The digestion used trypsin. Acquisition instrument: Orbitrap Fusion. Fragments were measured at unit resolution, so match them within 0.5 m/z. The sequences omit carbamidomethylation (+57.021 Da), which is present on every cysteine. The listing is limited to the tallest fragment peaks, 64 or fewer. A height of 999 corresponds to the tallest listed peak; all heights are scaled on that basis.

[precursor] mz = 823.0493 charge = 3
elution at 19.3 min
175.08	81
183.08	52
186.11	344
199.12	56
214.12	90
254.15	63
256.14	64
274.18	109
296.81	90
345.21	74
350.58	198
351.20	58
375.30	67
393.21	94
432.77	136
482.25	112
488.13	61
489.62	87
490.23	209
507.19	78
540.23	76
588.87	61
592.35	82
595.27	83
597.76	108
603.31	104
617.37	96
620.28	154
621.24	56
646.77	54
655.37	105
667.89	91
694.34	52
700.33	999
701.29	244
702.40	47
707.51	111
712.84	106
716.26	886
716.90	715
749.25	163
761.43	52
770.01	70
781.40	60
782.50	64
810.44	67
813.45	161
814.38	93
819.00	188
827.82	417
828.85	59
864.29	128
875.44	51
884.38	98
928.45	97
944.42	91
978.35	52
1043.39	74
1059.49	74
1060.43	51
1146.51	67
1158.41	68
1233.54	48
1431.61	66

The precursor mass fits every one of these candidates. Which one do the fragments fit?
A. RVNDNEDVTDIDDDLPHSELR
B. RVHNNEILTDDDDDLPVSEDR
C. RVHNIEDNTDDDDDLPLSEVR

C.

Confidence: almost certain, 99%
Interpreted peaks: y1 at 175.08, b4++ at 254.15, y2 at 274.18, y6++ at 350.58, b3 at 393.21, b7++ at 432.77, b8++ at 489.62, y4 at 490.23, b4 at 507.19, b9++ at 540.23, b10-H2O++ at 588.87, a5 at 592.35, b10++ at 597.76, y5 at 603.31, b5 at 620.28, b5 13C at 621.24, b11++ at 655.37, y6 at 700.33, y6 13C at 701.29, b12++ at 712.84, b6 at 749.25, b13-H2O++ at 761.43, y7 at 813.45, y7 13C at 814.38, b14-H2O++ at 819.00, b14++ at 827.82, b7 at 864.29, b15-H2O++ at 875.44, b15++ at 884.38, y8 at 928.45, b8 at 978.35, y9 at 1043.39, y10 at 1158.41